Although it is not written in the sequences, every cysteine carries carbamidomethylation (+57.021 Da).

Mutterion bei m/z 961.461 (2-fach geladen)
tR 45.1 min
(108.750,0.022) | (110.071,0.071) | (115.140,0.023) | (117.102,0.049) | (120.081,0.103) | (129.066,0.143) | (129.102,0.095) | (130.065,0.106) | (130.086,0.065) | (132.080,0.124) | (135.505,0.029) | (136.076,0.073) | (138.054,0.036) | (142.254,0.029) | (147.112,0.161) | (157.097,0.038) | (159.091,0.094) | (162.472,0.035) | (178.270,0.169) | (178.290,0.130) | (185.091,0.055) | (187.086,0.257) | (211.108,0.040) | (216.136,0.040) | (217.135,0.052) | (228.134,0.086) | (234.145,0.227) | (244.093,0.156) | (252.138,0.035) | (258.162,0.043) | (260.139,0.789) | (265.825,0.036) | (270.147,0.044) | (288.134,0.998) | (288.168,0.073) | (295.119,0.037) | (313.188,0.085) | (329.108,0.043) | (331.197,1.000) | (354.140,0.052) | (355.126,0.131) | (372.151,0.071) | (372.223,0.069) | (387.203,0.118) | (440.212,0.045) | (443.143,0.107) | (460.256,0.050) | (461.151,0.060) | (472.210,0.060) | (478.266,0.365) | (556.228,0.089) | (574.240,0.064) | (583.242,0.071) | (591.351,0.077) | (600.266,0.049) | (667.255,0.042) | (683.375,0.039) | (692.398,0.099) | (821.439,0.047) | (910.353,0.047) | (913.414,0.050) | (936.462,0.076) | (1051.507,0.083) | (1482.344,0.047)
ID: TWVQDQLDDETLFPSK (almost certain, 99%)
PTMs: none
Molecular formula: C86H128N20O30
Calculated monoisotopic mass: 1920.9105 Da
Backbone bonds with an ion: 10 of 15
Measured neutral mass: 1920.907 Da
Termini: one end was not made by the enzyme
Order taken from the database: T1-W2, Q4-D8
Fragment assignments: 331.20 y3, 288.13 b2, 260.14 a2, 478.27 y4, 234.15 y2, 147.11 y1, 244.09 int QD, 387.20 b3, 120.08 imm(F), 692.40 y6, 129.10 y1-H2O, 159.09 imm(W), 228.13 int VQ, 313.19 y3-H2O, 591.35 y5, 936.46 y8, 372.15 int QDQ, 130.09 y1-NH3, 461.15 int DDET, 185.09 int PS, 460.26 y4-H2O, 821.44 y7, 216.14 y2-H2O, 157.10 int PS-CO

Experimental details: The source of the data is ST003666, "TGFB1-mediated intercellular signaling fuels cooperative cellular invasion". Organism: Homo sapiens. Proteins were cut into peptides with trypsin. Note that the data were acquired on Thermo Orbitrap Fusion Lumos Tribrid with HCD fragmentation.